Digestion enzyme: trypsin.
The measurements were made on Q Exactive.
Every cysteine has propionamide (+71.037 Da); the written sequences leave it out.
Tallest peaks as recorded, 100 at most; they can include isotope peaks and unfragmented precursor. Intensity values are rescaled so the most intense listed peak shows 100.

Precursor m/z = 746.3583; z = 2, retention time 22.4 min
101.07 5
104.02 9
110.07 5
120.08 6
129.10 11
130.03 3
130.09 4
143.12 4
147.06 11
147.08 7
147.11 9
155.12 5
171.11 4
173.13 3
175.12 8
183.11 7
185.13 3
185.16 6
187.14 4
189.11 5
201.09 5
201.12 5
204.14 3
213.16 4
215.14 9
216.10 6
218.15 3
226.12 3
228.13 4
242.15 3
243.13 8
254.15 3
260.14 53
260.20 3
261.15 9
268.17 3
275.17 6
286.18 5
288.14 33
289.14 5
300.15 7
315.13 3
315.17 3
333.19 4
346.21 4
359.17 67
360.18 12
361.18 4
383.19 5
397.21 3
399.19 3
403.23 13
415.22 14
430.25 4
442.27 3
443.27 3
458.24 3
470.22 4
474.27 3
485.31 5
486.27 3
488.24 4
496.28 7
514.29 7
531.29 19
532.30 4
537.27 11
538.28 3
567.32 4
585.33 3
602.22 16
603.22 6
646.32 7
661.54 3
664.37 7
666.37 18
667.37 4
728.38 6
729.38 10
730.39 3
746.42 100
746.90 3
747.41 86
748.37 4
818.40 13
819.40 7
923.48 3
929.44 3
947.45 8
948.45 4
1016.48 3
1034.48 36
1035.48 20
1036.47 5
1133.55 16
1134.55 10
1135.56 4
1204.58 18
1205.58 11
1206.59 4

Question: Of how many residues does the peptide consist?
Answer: Number of residues: 16.

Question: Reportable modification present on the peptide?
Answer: None.

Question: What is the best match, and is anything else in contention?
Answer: CLAVSEATDGAGAGAK (99%)

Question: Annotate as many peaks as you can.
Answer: y(1)-H2O (129.10), y(1)-NH3 (130.09), int. AV-CO (143.12), a(1) (147.06), y(1) (147.11), int. AV (171.11), int. LA (185.13), int. EA (201.09), y(2)-NH3 (201.12), y(2) (218.15), a(2) (260.14), a(2) isotope (261.15), y(3) (275.17), b(2) (288.14), b(2) isotope (289.14), y(4) (346.21), b(3) (359.17), b(3) isotope (360.18), y(5) (403.23), a(4) (430.25), b(4) (458.24), y(6) (474.27), y(7) (531.29), y(7) isotope (532.30), y(8) (646.32), y(10) (818.40), y(10) isotope (819.40), y(11)-H2O (929.44), y(11) (947.45), y(11) isotope (948.45), y(12)-H2O (1016.48), y(12) (1034.48), y(12) isotope (1035.48), y(13) (1133.55), y(13) isotope (1134.55), y(13) 2nd isotope (1135.56), y(14) (1204.58), y(14) isotope (1205.58), y(14) 2nd isotope (1206.59)